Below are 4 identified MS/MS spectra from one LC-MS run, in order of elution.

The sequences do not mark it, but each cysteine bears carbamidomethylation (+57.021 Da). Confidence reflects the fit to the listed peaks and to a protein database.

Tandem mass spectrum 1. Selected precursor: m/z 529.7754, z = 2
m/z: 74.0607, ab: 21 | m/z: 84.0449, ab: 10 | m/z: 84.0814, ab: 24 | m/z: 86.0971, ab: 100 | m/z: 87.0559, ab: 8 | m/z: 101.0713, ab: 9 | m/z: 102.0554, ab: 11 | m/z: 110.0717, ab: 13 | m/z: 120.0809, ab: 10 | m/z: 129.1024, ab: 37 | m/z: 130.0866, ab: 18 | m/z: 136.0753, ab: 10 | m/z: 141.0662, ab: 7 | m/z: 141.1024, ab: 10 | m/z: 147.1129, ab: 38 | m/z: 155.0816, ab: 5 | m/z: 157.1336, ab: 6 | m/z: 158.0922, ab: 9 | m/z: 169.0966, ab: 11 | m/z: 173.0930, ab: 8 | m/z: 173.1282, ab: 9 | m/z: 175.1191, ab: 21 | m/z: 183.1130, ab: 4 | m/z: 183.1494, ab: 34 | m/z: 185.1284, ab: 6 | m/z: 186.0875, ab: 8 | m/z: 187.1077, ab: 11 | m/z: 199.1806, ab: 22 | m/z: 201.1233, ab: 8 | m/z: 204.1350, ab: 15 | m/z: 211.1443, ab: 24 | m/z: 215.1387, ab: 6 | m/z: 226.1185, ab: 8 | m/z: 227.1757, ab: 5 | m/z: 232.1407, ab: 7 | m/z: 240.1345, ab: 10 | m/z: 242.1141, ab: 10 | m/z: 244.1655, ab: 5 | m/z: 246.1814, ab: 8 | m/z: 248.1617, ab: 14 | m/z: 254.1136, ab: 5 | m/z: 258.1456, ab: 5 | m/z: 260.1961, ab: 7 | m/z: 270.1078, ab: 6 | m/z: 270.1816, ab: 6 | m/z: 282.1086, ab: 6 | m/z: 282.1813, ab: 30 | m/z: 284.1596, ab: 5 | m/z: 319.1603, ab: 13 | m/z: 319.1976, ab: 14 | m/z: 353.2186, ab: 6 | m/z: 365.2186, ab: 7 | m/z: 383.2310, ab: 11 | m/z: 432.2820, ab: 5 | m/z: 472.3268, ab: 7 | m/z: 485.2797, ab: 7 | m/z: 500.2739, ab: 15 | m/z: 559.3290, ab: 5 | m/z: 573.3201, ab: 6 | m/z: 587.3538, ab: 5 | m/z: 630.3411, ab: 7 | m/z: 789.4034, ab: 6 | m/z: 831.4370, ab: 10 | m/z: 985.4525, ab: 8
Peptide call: LSNNGPMLGR
Chance of being right: 0.99
Protein match: Long-chain-fatty-acid--CoA ligase (acs-13, V6CLI5)
Neutral mass: 1057.536 Da
What each peak is:
m/z: 74.0607, ab: 21, id: ? | m/z: 84.0449, ab: 10, id: ? | m/z: 84.0814, ab: 24, id: ? | m/z: 86.0971, ab: 100, id: immonium L/I | m/z: 87.0559, ab: 8, id: immonium N | m/z: 101.0713, ab: 9, id: ? | m/z: 102.0554, ab: 11, id: ? | m/z: 110.0717, ab: 13, id: ? | m/z: 120.0809, ab: 10, id: ? | m/z: 129.1024, ab: 37, id: ? | m/z: 130.0866, ab: 18, id: ? | m/z: 136.0753, ab: 10, id: ? | m/z: 141.0662, ab: 7, id: ? | m/z: 141.1024, ab: 10, id: ? | m/z: 147.1129, ab: 38, id: ? | m/z: 155.0816, ab: 5, id: ? | m/z: 157.1336, ab: 6, id: ? | m/z: 158.0922, ab: 9, id: y1-NH3+ | m/z: 169.0966, ab: 11, id: ? | m/z: 173.0930, ab: 8, id: ? | m/z: 173.1282, ab: 9, id: a2+ | m/z: 175.1191, ab: 21, id: y1+ | m/z: 183.1130, ab: 4, id: b2-H2O+ | m/z: 183.1494, ab: 34, id: ? | m/z: 185.1284, ab: 6, id: ? | m/z: 186.0875, ab: 8, id: ? | m/z: 187.1077, ab: 11, id: ? | m/z: 199.1806, ab: 22, id: ? | m/z: 201.1233, ab: 8, id: b2+ | m/z: 204.1350, ab: 15, id: ? | m/z: 211.1443, ab: 24, id: ? | m/z: 215.1387, ab: 6, id: ? | m/z: 226.1185, ab: 8, id: ? | m/z: 227.1757, ab: 5, id: ? | m/z: 232.1407, ab: 7, id: y2+ | m/z: 240.1345, ab: 10, id: ? | m/z: 242.1141, ab: 10, id: ? | m/z: 244.1655, ab: 5, id: ? | m/z: 246.1814, ab: 8, id: ? | m/z: 248.1617, ab: 14, id: ? | m/z: 254.1136, ab: 5, id: ? | m/z: 258.1456, ab: 5, id: ? | m/z: 260.1961, ab: 7, id: ? | m/z: 270.1078, ab: 6, id: ? | m/z: 270.1816, ab: 6, id: ? | m/z: 282.1086, ab: 6, id: ? | m/z: 282.1813, ab: 30, id: ? | m/z: 284.1596, ab: 5, id: ? | m/z: 319.1603, ab: 13, id: ? | m/z: 319.1976, ab: 14, id: ? | m/z: 353.2186, ab: 6, id: ? | m/z: 365.2186, ab: 7, id: ? | m/z: 383.2310, ab: 11, id: ? | m/z: 432.2820, ab: 5, id: ? | m/z: 472.3268, ab: 7, id: ? | m/z: 485.2797, ab: 7, id: ? | m/z: 500.2739, ab: 15, id: ? | m/z: 559.3290, ab: 5, id: ? | m/z: 573.3201, ab: 6, id: y5+ | m/z: 587.3538, ab: 5, id: ? | m/z: 630.3411, ab: 7, id: y6+ | m/z: 789.4034, ab: 6, id: ? | m/z: 831.4370, ab: 10, id: ? | m/z: 985.4525, ab: 8, id: ?

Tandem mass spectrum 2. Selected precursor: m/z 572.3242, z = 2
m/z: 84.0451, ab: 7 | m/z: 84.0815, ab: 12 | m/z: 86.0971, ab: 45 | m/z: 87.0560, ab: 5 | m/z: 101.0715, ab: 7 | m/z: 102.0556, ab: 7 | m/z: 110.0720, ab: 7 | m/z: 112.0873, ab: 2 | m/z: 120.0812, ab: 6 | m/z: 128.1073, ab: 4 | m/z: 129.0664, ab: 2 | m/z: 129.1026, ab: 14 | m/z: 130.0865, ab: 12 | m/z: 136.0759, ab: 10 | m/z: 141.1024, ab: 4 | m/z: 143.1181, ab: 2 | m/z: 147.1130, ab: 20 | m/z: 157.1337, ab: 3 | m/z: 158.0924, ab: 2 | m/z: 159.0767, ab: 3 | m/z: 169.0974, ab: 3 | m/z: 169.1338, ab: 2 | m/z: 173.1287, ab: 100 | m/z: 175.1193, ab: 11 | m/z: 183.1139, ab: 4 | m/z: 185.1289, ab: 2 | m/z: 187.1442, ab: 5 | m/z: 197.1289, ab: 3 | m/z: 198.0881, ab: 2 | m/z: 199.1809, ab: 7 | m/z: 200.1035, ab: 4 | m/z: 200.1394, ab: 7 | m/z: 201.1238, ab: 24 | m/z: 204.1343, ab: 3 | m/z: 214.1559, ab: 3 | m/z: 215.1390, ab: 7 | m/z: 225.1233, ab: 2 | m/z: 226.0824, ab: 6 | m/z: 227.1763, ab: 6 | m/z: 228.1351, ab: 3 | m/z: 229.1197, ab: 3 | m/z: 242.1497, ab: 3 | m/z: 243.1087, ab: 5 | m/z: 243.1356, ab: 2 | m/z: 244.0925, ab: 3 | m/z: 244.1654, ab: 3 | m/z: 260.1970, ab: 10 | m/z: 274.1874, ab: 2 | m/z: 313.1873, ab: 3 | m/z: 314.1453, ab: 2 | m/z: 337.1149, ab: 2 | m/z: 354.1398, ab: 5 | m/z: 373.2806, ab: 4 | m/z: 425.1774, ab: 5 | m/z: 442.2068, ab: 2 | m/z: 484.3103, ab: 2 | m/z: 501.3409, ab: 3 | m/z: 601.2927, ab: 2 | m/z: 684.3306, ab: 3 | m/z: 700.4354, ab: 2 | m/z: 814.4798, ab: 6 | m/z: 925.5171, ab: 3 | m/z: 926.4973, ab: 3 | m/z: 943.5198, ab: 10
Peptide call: SIENQAQILK
Chance of being right: 0.99
Protein match: Uncharacterized protein (oxy-5, A7DT45)
Neutral mass: 1142.634 Da
What each peak is:
m/z: 84.0451, ab: 7, id: immonium E-H2O | m/z: 84.0815, ab: 12, id: immonium K-NH3 | m/z: 86.0971, ab: 45, id: immonium L/I | m/z: 87.0560, ab: 5, id: immonium N | m/z: 101.0715, ab: 7, id: immonium Q | m/z: 102.0556, ab: 7, id: immonium E | m/z: 110.0720, ab: 7, id: ? | m/z: 112.0873, ab: 2, id: ? | m/z: 120.0812, ab: 6, id: ? | m/z: 128.1073, ab: 4, id: ? | m/z: 129.0664, ab: 2, id: ? | m/z: 129.1026, ab: 14, id: y1-H2O+ | m/z: 130.0865, ab: 12, id: y1-NH3+ | m/z: 136.0759, ab: 10, id: ? | m/z: 141.1024, ab: 4, id: ? | m/z: 143.1181, ab: 2, id: ? | m/z: 147.1130, ab: 20, id: y1+ | m/z: 157.1337, ab: 3, id: ? | m/z: 158.0924, ab: 2, id: ? | m/z: 159.0767, ab: 3, id: ? | m/z: 169.0974, ab: 3, id: ? | m/z: 169.1338, ab: 2, id: ? | m/z: 173.1287, ab: 100, id: a2+ | m/z: 175.1193, ab: 11, id: ? | m/z: 183.1139, ab: 4, id: b2-H2O+ | m/z: 185.1289, ab: 2, id: ? | m/z: 187.1442, ab: 5, id: ? | m/z: 197.1289, ab: 3, id: ? | m/z: 198.0881, ab: 2, id: ? | m/z: 199.1809, ab: 7, id: internal-IL-CO | m/z: 200.1035, ab: 4, id: internal-QA | m/z: 200.1394, ab: 7, id: ? | m/z: 201.1238, ab: 24, id: b2+ | m/z: 204.1343, ab: 3, id: ? | m/z: 214.1559, ab: 3, id: internal-QI-CO | m/z: 215.1390, ab: 7, id: internal-IE-CO | m/z: 225.1233, ab: 2, id: internal-IE-H2O | m/z: 226.0824, ab: 6, id: internal-EN-H2O | m/z: 227.1763, ab: 6, id: internal-IL | m/z: 228.1351, ab: 3, id: ? | m/z: 229.1197, ab: 3, id: ? | m/z: 242.1497, ab: 3, id: internal-QI | m/z: 243.1087, ab: 5, id: internal-NQ | m/z: 243.1356, ab: 2, id: internal-IE | m/z: 244.0925, ab: 3, id: internal-EN | m/z: 244.1654, ab: 3, id: ? | m/z: 260.1970, ab: 10, id: y2+ | m/z: 274.1874, ab: 2, id: ? | m/z: 313.1873, ab: 3, id: internal-AQI | m/z: 314.1453, ab: 2, id: internal-NQA | m/z: 337.1149, ab: 2, id: ? | m/z: 354.1398, ab: 5, id: ? | m/z: 373.2806, ab: 4, id: y3+ | m/z: 425.1774, ab: 5, id: ? | m/z: 442.2068, ab: 2, id: internal-NQAQ | m/z: 484.3103, ab: 2, id: y4-NH3+ | m/z: 501.3409, ab: 3, id: y4+ | m/z: 601.2927, ab: 2, id: ? | m/z: 684.3306, ab: 3, id: ? | m/z: 700.4354, ab: 2, id: y6+ | m/z: 814.4798, ab: 6, id: y7+ | m/z: 925.5171, ab: 3, id: y8-H2O+ | m/z: 926.4973, ab: 3, id: y8-NH3+ | m/z: 943.5198, ab: 10, id: y8+

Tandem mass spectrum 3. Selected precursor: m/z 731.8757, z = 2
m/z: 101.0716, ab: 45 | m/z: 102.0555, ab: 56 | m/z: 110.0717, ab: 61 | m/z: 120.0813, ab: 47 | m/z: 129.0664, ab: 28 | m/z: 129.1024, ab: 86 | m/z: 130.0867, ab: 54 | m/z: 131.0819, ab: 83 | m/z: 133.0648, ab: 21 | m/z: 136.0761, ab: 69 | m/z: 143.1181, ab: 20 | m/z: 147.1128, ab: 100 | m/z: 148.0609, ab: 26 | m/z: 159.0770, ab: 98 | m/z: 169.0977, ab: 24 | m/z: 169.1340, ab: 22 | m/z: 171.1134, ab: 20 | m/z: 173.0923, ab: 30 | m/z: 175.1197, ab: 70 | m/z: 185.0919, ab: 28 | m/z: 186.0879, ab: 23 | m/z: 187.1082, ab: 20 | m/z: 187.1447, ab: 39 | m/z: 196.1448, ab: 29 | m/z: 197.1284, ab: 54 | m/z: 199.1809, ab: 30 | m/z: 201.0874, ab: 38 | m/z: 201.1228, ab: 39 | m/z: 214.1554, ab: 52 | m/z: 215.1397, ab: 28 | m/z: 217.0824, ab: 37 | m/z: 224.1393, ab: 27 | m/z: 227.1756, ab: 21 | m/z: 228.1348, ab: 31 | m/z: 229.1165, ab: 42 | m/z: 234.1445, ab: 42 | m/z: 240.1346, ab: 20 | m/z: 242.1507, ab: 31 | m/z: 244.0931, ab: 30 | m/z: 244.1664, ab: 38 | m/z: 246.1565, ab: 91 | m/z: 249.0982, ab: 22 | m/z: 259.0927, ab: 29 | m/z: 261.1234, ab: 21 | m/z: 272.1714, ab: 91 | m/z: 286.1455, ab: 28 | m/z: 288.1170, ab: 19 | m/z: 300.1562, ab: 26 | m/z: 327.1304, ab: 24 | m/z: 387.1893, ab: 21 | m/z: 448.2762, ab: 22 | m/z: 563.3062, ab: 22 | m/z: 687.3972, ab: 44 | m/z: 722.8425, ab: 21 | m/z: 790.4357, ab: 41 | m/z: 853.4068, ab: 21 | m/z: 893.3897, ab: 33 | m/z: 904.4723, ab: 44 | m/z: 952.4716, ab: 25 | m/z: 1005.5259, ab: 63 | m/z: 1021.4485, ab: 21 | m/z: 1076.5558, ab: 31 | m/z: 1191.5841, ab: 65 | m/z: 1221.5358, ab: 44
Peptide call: SAIDATNGGLDTLSK
Chance of being right: 0.99
Neutral mass: 1461.737 Da
What each peak is:
m/z: 101.0716, ab: 45, id: ? | m/z: 102.0555, ab: 56, id: ? | m/z: 110.0717, ab: 61, id: ? | m/z: 120.0813, ab: 47, id: ? | m/z: 129.0664, ab: 28, id: ? | m/z: 129.1024, ab: 86, id: y1-H2O+ | m/z: 130.0867, ab: 54, id: y1-NH3+ | m/z: 131.0819, ab: 83, id: a2+ | m/z: 133.0648, ab: 21, id: ? | m/z: 136.0761, ab: 69, id: ? | m/z: 143.1181, ab: 20, id: ? | m/z: 147.1128, ab: 100, id: y1+ | m/z: 148.0609, ab: 26, id: ? | m/z: 159.0770, ab: 98, id: b2+ | m/z: 169.0977, ab: 24, id: ? | m/z: 169.1340, ab: 22, id: ? | m/z: 171.1134, ab: 20, id: ? | m/z: 173.0923, ab: 30, id: ? | m/z: 175.1197, ab: 70, id: ? | m/z: 185.0919, ab: 28, id: ? | m/z: 186.0879, ab: 23, id: ? | m/z: 187.1082, ab: 20, id: ? | m/z: 187.1447, ab: 39, id: ? | m/z: 196.1448, ab: 29, id: ? | m/z: 197.1284, ab: 54, id: ? | m/z: 199.1809, ab: 30, id: ? | m/z: 201.0874, ab: 38, id: ? | m/z: 201.1228, ab: 39, id: ? | m/z: 214.1554, ab: 52, id: ? | m/z: 215.1397, ab: 28, id: ? | m/z: 217.0824, ab: 37, id: ? | m/z: 224.1393, ab: 27, id: ? | m/z: 227.1756, ab: 21, id: ? | m/z: 228.1348, ab: 31, id: internal-GGL | m/z: 229.1165, ab: 42, id: ? | m/z: 234.1445, ab: 42, id: y2+ | m/z: 240.1346, ab: 20, id: ? | m/z: 242.1507, ab: 31, id: ? | m/z: 244.0931, ab: 30, id: ? | m/z: 244.1664, ab: 38, id: a3+ | m/z: 246.1565, ab: 91, id: ? | m/z: 249.0982, ab: 22, id: ? | m/z: 259.0927, ab: 29, id: ? | m/z: 261.1234, ab: 21, id: ? | m/z: 272.1714, ab: 91, id: ? | m/z: 286.1455, ab: 28, id: ? | m/z: 288.1170, ab: 19, id: internal-DAT | m/z: 300.1562, ab: 26, id: internal-AID | m/z: 327.1304, ab: 24, id: ? | m/z: 387.1893, ab: 21, id: b4+ | m/z: 448.2762, ab: 22, id: y4+ | m/z: 563.3062, ab: 22, id: y5+ | m/z: 687.3972, ab: 44, id: ? | m/z: 722.8425, ab: 21, id: ? | m/z: 790.4357, ab: 41, id: y8+ | m/z: 853.4068, ab: 21, id: ? | m/z: 893.3897, ab: 33, id: ? | m/z: 904.4723, ab: 44, id: y9+ | m/z: 952.4716, ab: 25, id: ? | m/z: 1005.5259, ab: 63, id: y10+ | m/z: 1021.4485, ab: 21, id: ? | m/z: 1076.5558, ab: 31, id: y11+ | m/z: 1191.5841, ab: 65, id: y12+ | m/z: 1221.5358, ab: 44, id: ?

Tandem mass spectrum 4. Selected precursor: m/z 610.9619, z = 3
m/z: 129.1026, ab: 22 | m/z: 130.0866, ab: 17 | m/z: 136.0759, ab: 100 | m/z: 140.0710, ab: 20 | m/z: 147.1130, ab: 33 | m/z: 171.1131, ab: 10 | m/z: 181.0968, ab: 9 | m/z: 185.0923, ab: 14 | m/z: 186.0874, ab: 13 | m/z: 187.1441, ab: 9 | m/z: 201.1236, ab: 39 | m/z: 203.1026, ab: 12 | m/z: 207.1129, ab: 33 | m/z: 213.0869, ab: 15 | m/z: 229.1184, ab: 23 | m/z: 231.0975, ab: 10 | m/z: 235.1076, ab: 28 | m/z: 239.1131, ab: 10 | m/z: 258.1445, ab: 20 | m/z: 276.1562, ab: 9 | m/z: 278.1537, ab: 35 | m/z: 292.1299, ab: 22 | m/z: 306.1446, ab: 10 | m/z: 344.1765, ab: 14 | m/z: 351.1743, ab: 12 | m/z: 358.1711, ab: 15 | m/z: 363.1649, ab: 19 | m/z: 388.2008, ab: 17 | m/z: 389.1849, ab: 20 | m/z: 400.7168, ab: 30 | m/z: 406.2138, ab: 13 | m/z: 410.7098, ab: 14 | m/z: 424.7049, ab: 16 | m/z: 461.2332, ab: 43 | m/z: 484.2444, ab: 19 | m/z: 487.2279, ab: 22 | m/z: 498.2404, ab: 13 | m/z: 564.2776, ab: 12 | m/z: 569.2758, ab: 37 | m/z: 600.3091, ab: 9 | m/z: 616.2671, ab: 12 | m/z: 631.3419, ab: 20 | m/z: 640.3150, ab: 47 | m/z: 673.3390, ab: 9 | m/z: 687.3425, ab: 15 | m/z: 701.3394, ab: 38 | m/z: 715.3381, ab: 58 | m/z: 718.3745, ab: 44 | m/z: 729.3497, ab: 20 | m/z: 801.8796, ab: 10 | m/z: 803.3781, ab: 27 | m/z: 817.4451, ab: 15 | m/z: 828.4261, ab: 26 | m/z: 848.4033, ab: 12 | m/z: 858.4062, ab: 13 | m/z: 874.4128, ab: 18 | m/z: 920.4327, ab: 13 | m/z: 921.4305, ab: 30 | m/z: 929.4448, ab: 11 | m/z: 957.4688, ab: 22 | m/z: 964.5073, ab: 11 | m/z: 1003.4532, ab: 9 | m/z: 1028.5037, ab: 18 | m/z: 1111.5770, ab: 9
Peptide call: VESRNELEAYAYQMK
Chance of being right: 0.99
Protein match: Endoplasmic reticulum chaperone BiP homolog (hsp-4, P20163)
Neutral mass: 1829.864 Da
What each peak is:
m/z: 129.1026, ab: 22, id: y1-H2O+ | m/z: 130.0866, ab: 17, id: y1-NH3+ | m/z: 136.0759, ab: 100, id: immonium Y | m/z: 140.0710, ab: 20, id: ? | m/z: 147.1130, ab: 33, id: y1+ | m/z: 171.1131, ab: 10, id: ? | m/z: 181.0968, ab: 9, id: ? | m/z: 185.0923, ab: 14, id: ? | m/z: 186.0874, ab: 13, id: ? | m/z: 187.1441, ab: 9, id: ? | m/z: 201.1236, ab: 39, id: a2+ | m/z: 203.1026, ab: 12, id: ? | m/z: 207.1129, ab: 33, id: internal-AY-CO | m/z: 213.0869, ab: 15, id: ? | m/z: 229.1184, ab: 23, id: b2+ | m/z: 231.0975, ab: 10, id: ? | m/z: 235.1076, ab: 28, id: internal-AY | m/z: 239.1131, ab: 10, id: ? | m/z: 258.1445, ab: 20, id: ? | m/z: 276.1562, ab: 9, id: ? | m/z: 278.1537, ab: 35, id: y2+ | m/z: 292.1299, ab: 22, id: internal-YQ | m/z: 306.1446, ab: 10, id: internal-AYA | m/z: 344.1765, ab: 14, id: ? | m/z: 351.1743, ab: 12, id: ? | m/z: 358.1711, ab: 15, id: b6++ | m/z: 363.1649, ab: 19, id: internal-AYQ | m/z: 388.2008, ab: 17, id: y3-H2O+ | m/z: 389.1849, ab: 20, id: y3-NH3+ | m/z: 400.7168, ab: 30, id: ? | m/z: 406.2138, ab: 13, id: y3+ | m/z: 410.7098, ab: 14, id: ? | m/z: 424.7049, ab: 16, id: ? | m/z: 461.2332, ab: 43, id: ? | m/z: 484.2444, ab: 19, id: ? | m/z: 487.2279, ab: 22, id: internal-ESRN | m/z: 498.2404, ab: 13, id: ? | m/z: 564.2776, ab: 12, id: ? | m/z: 569.2758, ab: 37, id: y4+ | m/z: 600.3091, ab: 9, id: ? | m/z: 616.2671, ab: 12, id: ? | m/z: 631.3419, ab: 20, id: ? | m/z: 640.3150, ab: 47, id: y5+ | m/z: 673.3390, ab: 9, id: ? | m/z: 687.3425, ab: 15, id: a6+ | m/z: 701.3394, ab: 38, id: ? | m/z: 715.3381, ab: 58, id: b6+ | m/z: 718.3745, ab: 44, id: ? | m/z: 729.3497, ab: 20, id: ? | m/z: 801.8796, ab: 10, id: y13++ | m/z: 803.3781, ab: 27, id: y6+ | m/z: 817.4451, ab: 15, id: ? | m/z: 828.4261, ab: 26, id: b7+ | m/z: 848.4033, ab: 12, id: ? | m/z: 858.4062, ab: 13, id: ? | m/z: 874.4128, ab: 18, id: y7+ | m/z: 920.4327, ab: 13, id: ? | m/z: 921.4305, ab: 30, id: ? | m/z: 929.4448, ab: 11, id: ? | m/z: 957.4688, ab: 22, id: b8+ | m/z: 964.5073, ab: 11, id: ? | m/z: 1003.4532, ab: 9, id: y8+ | m/z: 1028.5037, ab: 18, id: b9+ | m/z: 1111.5770, ab: 9, id: ?

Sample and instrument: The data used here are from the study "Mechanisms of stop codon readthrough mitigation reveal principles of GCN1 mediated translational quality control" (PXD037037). The study's record names Caenorhabditis elegans and Homo sapiens. Protein digestion was performed with trypsin. MS2 spectra: HCD, acquired on Q Exactive HF.